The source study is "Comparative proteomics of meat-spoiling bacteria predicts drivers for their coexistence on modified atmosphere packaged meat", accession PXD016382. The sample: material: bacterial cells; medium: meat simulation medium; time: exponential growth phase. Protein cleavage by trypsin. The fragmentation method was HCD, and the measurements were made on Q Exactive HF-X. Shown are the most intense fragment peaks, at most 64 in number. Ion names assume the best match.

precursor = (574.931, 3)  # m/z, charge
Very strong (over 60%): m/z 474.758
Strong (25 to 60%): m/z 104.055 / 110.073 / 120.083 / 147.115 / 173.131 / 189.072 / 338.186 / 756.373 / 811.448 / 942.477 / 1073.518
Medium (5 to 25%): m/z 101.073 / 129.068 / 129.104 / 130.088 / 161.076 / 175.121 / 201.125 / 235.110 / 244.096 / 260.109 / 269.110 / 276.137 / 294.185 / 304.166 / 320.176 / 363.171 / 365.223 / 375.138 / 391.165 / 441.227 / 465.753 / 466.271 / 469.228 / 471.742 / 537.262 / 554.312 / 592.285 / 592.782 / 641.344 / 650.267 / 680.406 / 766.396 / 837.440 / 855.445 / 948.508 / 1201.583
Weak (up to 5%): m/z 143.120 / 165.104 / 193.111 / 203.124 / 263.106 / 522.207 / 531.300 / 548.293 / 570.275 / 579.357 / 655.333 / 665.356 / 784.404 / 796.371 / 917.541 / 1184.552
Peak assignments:
imm(M)	104.055
imm(H)	110.073
imm(F)	120.083
y8	942.477
y6	756.373
y9	1073.518
b2	189.072
y5	641.344
y7	855.445
y3	441.227
int. GAD	244.096
int. FQ	276.137
y10-NH3 2+	592.782
int. DFQ	391.165
y1	175.121
b3	260.109
b4	375.138
int. DF-CO	235.110
imm(Q)	101.073
y2	304.166
y7-H2O	837.440
a2	161.076
y8 2+	471.742
b6	650.267
y10-H2O 2+	592.285
y10	1201.583
y4	554.312
int. GA	129.068
y9 2+	537.262
y14 2+	796.371
b5	522.207
y10-NH3	1184.552
int. DF	263.106
Candidate: MGADFQMSVDSIHER
Reliability: almost certain, 99%
Calculated mass: 1721.7501 Da; Share of listed intensity explained: 53%; Bonds covered: 14 of 14; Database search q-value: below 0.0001; Neutral mass: 1721.771 Da; Order not fixed by the main ion series: none
Apparently also in the isolation window: SLHMTITAFK (2+, m/z 574.82): y1 147.115, b2 201.125, y2 294.185, b3 338.186, y3 365.223, y4 466.271, b4 469.228, b5 570.275, y5 579.357, y6 680.406, y7 811.448, y8 948.508